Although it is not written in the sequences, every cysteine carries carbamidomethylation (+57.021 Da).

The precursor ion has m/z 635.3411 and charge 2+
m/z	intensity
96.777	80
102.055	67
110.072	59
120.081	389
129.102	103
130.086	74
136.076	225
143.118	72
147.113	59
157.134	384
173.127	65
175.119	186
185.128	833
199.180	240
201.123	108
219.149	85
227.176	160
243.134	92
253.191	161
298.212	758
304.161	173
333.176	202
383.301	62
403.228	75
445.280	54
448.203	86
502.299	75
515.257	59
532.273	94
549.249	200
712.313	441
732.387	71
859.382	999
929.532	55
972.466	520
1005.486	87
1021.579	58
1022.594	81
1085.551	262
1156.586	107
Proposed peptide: LALLFYTDGEK
Probability correct: 0.75
Other candidates: IALLFYTDGEK (confidence 0.20)
Leucine and isoleucine cannot be told apart here.
Precursor neutral mass: 1268.668 Da
Annotation (first sequence): 102.055 is imm E | 120.081 is imm F | 129.102 is y1-H2O+ | 130.086 is y1-NH3+ | 136.076 is imm Y | 147.113 is y1+ | 157.134 is a2+ | 185.128 is b2+ | 199.180 is LL-CO internal | 227.176 is LL internal | 298.212 is b3+ | 333.176 is y3+ | 445.280 is ALLF internal | 448.203 is y4+ | 549.249 is y5+ | 712.313 is y6+ | 859.382 is y7+ | 972.466 is y8+ | 1085.551 is y9+ | 1156.586 is y10+

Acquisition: Conditions of this sample: organism: Synechococcus; treatment: cyanophage infection. Digestion enzyme: trypsin. Acquisition details: instrument Q Exactive, fragmentation HCD.